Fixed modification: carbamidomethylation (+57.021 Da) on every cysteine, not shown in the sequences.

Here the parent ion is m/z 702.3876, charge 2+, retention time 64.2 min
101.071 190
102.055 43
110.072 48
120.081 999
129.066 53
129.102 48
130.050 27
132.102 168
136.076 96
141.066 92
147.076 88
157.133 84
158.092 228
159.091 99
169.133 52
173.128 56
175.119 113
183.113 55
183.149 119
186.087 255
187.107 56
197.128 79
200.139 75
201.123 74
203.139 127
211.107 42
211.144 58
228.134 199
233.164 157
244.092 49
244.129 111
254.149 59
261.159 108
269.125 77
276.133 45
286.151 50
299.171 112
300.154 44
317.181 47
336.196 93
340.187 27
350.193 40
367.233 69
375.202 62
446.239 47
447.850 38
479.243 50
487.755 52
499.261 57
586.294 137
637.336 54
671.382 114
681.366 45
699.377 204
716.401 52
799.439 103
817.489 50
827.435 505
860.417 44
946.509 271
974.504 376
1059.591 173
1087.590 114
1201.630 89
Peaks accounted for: 101.071 immonium Q, 102.055 a1, 120.081 immonium F, 132.102 y1, 158.092 internal-NA-28, 173.128 internal-SL-28, 183.113 internal-SL-18, 186.087 internal-NA, 200.139 internal-LN-28, 201.123 internal-SL, 203.139 y2, 228.134 internal-LN, 233.164 internal-FL-28, 261.159 internal-FL, 269.125 b2-17, 276.133 internal-QF, 286.151 b2, 299.171 y3-18, 300.154 y3-17, 317.181 y3, 350.193 b6^2+, 375.202 internal-FLN, 446.239 internal-FLNA, 479.243 b8-17^2+, 487.755 b8^2+, 499.261 b4, 586.294 b5, 671.382 a6, 681.366 b6-18, 699.377 b6, 799.439 a7, 827.435 b7, 946.509 a8, 974.504 b8, 1059.591 a9, 1087.590 b9, 1201.630 b10
Top hit: ERVNSLQFLNAL
Certainty: 0.99
Runners-up: none found
Precursor error: +2.7 ppm
Matched intensity: 75%
Bonds covered: 9 of 11
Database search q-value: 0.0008
From protein: SpoVT-AbrB domain-containing protein (Synpcc7942_2255, Q31KY4)
Position in protein: 46-57
Species: Synechococcus elongatus
Order taken from the database: E1-R2, V3-N4

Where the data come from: Species sampled: Synechococcus elongatus PCC 7942 = FACHB-805. Sample conditions: strain: PCC 7942; material: isolated thylakoid membranes; genotype: wild type; medium: BG11; treatment: growth light (40 µmol photons m-2 s-1); time: 14 days. The enzyme used for digestion was trypsin. Instrument of acquisition: Q Exactive.